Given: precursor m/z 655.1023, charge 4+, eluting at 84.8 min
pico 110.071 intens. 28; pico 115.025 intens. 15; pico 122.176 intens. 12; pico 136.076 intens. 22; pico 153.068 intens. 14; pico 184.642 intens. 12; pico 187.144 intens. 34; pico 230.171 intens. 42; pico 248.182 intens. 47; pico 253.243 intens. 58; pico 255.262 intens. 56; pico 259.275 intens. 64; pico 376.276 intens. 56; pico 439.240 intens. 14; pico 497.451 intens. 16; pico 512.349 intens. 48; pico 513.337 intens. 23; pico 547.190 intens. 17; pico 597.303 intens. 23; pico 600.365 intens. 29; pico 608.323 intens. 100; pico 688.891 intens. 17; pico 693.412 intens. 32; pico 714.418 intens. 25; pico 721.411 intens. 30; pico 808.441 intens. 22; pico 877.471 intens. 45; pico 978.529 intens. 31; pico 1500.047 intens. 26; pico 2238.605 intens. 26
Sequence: [TMT6plex]-TYNLSSTLTLTSTQYNSHK[TMT6plex]
Confidence in the match: high
Precursor error: +0.0 ppm
Matched intensity: 50%
Bond coverage: 9 of 18
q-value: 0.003
Cleavage: one end was not made by the enzyme
Peak annotations:
110.071: H immonium
136.076: Y immonium
230.171: intact tag
376.276: y1
439.240: y5 2+
513.337: y2
597.303: y8 2+
600.365: y3
608.323: b3
693.412: a4
714.418: y4
721.411: b4
808.441: b5
877.471: y5

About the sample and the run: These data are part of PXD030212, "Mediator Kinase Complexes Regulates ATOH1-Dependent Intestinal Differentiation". Taxonomy: Mus musculus. Conditions of this sample: material: small intestinal organoids. The digesting enzyme was trypsin. The mass spectrometer was Orbitrap Exploris 480.